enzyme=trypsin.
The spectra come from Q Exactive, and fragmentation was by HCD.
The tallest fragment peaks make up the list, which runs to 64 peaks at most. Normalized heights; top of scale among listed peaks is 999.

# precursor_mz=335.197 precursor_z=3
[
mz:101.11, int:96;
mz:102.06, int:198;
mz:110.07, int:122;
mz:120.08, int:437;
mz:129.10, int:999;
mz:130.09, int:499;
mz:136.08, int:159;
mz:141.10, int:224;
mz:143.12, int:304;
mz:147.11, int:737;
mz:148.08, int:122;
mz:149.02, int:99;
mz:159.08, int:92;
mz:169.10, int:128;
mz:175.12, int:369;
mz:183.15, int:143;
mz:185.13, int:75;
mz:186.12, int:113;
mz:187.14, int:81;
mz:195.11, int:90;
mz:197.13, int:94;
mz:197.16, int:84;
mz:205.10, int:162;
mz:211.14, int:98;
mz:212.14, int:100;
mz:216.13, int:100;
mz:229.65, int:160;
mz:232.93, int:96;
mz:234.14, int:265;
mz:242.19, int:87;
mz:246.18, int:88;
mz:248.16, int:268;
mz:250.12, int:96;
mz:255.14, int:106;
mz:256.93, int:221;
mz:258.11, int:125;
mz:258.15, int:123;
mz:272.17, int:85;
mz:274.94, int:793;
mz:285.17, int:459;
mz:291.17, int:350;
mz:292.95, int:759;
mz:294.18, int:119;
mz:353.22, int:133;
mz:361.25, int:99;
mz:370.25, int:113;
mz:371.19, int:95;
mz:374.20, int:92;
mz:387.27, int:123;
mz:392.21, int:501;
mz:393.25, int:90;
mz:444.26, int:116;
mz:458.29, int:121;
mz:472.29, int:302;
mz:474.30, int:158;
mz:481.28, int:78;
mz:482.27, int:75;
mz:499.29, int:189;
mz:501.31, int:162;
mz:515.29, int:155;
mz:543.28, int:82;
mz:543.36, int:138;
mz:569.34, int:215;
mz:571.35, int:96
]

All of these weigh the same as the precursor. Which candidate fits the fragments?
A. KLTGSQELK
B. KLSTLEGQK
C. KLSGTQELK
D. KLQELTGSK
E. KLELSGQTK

Answer: D, KLQELTGSK.

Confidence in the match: 0.99
Annotated peaks: 129.10 = y1-H2O, 147.11 = y1, 392.21 = y4, 130.09 = y1-NH3, 291.17 = y3, 234.14 = y2, 102.06 = imm E, 499.29 = b4, 353.22 = b3-NH3, 370.25 = b3, 216.13 = y2-H2O, 101.11 = a1, 371.19 = int(LQE), 374.20 = y4-H2O, 242.19 = b2, 481.28 = b4-H2O